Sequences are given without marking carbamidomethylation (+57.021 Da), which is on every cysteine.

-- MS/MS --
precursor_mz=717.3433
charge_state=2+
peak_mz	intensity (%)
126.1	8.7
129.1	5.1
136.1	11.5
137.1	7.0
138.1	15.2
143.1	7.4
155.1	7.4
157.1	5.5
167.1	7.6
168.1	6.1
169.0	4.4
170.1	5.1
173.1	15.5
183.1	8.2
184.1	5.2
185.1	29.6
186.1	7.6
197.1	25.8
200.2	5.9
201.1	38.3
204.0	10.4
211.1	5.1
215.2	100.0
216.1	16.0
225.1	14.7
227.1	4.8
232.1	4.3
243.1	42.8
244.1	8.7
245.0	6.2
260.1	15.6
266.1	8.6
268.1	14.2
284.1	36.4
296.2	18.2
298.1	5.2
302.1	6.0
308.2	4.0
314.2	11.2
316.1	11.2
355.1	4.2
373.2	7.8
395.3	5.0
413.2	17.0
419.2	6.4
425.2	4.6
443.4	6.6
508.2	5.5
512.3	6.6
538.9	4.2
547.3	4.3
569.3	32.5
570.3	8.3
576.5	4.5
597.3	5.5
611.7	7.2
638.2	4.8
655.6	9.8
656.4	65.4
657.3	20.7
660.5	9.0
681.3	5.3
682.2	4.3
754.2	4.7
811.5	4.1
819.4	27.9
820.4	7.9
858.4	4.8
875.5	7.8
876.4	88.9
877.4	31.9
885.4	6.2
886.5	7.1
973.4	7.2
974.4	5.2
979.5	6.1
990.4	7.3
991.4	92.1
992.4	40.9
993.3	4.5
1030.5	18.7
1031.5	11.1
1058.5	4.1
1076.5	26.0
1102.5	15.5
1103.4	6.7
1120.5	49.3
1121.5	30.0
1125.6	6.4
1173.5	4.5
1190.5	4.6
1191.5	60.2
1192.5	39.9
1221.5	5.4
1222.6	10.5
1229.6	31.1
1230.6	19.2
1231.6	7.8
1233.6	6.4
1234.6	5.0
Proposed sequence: ELAEDGYSGVEVR[Label:13C(6)15N(4)]
ID confidence: firm, 99%
Molecular formula: C54[13C]6H94N12[15N]4O24 | Calculated monoisotopic mass: 1432.6710 Da | Protein: Small ribosomal subunit protein uS3 (RPS3, P23396) | Protein positions: 28-40
Matched peaks: 136.1 = Y immonium | 167.1 = y1-H2O+ | 185.1 = y1+ | 215.2 = a2+ | 225.1 = b2-H2O+ | 243.1 = b2+ | 266.1 = y2-H2O+ | 284.1 = y2+ | 296.2 = b3-H2O+ | 314.2 = b3+ | 395.3 = y3-H2O+ | 413.2 = y3+ | 425.2 = b4-H2O+ | 512.3 = y4+ | 569.3 = y5+ | 570.3 = y5+ M+1 | 597.3 = b6-H2O+ | 638.2 = y6-H2O+ | 656.4 = y6+ | 657.3 = y6+ M+1 | 819.4 = y7+ | 820.4 = y7+ M+1 | 858.4 = y8-H2O+ | 876.4 = y8+ | 877.4 = y8+ M+1 | 973.4 = y9-H2O+ | 991.4 = y9+ | 992.4 = y9+ M+1 | 1102.5 = y10-H2O+ | 1120.5 = y10+ | 1121.5 = y10+ M+1 | 1173.5 = y11-H2O+ | 1191.5 = y11+ | 1192.5 = y11+ M+1 | 1221.5 = a12+

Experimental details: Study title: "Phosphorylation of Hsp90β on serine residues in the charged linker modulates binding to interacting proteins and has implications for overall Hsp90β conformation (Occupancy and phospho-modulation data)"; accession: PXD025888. Organism of origin: Homo sapiens. Spectrometer: Orbitrap Fusion. MS2 resolution: low (0.5 m/z tolerance).